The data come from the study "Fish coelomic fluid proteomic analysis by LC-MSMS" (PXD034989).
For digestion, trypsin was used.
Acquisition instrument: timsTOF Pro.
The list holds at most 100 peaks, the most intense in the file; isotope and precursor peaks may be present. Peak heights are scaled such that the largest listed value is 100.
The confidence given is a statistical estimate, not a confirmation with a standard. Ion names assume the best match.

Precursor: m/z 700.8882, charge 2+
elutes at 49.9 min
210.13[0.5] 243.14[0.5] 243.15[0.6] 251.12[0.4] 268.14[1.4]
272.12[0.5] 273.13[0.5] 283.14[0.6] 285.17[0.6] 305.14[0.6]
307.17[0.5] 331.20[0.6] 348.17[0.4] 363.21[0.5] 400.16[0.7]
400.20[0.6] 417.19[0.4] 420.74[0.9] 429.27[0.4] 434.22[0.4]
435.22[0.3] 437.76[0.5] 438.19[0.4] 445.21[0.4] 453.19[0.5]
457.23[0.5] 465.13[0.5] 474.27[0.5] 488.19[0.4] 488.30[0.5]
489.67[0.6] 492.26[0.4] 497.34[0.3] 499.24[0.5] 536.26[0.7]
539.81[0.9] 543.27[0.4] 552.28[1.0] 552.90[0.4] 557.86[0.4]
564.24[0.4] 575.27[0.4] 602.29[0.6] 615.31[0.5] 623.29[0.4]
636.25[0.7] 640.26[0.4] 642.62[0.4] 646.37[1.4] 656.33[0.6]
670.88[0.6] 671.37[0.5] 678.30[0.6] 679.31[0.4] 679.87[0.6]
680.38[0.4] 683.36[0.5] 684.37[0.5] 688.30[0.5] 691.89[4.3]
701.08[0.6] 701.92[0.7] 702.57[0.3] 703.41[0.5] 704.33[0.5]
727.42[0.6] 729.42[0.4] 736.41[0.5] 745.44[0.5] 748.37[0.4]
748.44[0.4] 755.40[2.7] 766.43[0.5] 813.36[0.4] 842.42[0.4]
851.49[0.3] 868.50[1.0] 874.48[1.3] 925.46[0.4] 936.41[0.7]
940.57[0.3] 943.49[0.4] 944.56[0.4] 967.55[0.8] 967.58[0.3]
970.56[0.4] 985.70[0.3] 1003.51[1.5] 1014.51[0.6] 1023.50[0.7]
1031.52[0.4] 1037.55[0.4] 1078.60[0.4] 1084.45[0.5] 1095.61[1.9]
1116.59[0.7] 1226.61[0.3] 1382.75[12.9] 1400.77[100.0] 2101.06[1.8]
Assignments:
- b2-NH3, 268.14
- b2, 285.17
- y3-NH3, 417.19
- y3, 434.22
- b9-NH3²⁺, 539.81
- y5, 646.37
- b5, 656.33
- precursor-H2O²⁺, 691.89
- y6, 745.44
- b6, 755.40
- b7, 868.50
- y7, 874.48
- b8, 967.55
- y8, 1003.51
- b9-NH3, 1078.60
- b9, 1095.61
- y9, 1116.59
- precursor, 1400.77
Top candidate: QRLEEVLVQMR [0.90]
Modifications: none; Formula: C59H105N19O18S; Monoisotopic mass: 1399.7606 Da; Precursor mass error: +0.9 ppm; Matched intensity: 69%; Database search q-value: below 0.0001; Observed mass: 1399.762 Da; Order not shown by the fragments: Q1-R2, M10-R11